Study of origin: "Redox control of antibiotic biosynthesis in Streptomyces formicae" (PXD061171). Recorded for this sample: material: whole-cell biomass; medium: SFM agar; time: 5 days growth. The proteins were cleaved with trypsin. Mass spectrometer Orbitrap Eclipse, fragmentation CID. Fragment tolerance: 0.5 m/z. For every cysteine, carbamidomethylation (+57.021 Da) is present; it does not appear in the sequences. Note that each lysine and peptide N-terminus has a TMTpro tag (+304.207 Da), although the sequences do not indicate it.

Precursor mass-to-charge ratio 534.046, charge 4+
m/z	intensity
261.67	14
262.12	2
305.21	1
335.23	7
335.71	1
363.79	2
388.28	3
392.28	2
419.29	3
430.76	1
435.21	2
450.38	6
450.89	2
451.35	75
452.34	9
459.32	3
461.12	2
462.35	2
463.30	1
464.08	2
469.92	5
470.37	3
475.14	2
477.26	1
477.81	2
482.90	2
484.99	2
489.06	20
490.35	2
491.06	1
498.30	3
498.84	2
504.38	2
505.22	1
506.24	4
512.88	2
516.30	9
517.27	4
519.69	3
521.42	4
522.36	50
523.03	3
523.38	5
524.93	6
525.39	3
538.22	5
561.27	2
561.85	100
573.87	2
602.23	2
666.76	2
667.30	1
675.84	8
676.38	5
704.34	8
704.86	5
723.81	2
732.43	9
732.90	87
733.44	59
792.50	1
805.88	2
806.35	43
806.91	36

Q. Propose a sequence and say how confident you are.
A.
- IDHYAEIGFGGFAK: near certain

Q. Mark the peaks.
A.
- y2(2+), 261.67
- y1, 451.35
- y1 13C, 452.34
- b2-NH3, 516.30
- y2, 522.36
- b7(2+), 573.87
- b9(2+), 675.84
- b10(2+), 704.34
- y11(2+), 732.43
- b12(2+), 806.35

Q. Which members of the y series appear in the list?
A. y1, y2 and y11.

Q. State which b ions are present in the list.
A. b7, b9, b10 and b12.

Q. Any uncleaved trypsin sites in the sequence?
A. No missed sites.

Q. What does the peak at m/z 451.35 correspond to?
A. The annotation at m/z 451.35 is y1, which stands for the last residue (K), charge 1+.